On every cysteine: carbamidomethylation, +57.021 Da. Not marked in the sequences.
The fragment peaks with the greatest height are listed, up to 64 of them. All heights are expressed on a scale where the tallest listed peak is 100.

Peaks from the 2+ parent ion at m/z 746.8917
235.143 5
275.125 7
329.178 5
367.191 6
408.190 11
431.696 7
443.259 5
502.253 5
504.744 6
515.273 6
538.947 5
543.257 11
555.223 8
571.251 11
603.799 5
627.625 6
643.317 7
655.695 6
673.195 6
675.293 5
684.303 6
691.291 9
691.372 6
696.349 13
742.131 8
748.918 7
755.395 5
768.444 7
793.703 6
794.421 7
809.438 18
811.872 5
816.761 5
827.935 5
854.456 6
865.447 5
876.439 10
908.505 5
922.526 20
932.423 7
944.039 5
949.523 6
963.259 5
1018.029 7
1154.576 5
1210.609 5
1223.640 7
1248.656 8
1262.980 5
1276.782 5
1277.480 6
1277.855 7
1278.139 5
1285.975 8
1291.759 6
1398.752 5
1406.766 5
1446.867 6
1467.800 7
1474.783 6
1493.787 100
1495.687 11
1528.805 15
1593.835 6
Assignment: PFYYILDITYGK
Conf.: 0.99
Formula: C75H105N13O19; Error: +2.6 ppm; Explained intensity: 18%; Taxon: Mus musculus; Observed mass: 1491.769 Da
What each peak is: 367.191 (y3); 696.349 (y6); 809.438 (y7); 922.526 (y8); 1248.656 (y10); 408.190 (b3); 571.251 (b4); 543.257 (a4)

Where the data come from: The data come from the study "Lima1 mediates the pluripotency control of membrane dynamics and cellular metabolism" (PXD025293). Sample from Mus musculus. Sample conditions: treatment: proximity-dependent biotinylation of Lima1 interactors; extract: anti-biotin antibody enrichment of biotinylated peptides. Protein cleavage by trypsin. What were the spectra measured on? timsTOF Pro. Multiply charged fragments may be listed at their singly charged m/z, since the data were charge-deconvoluted.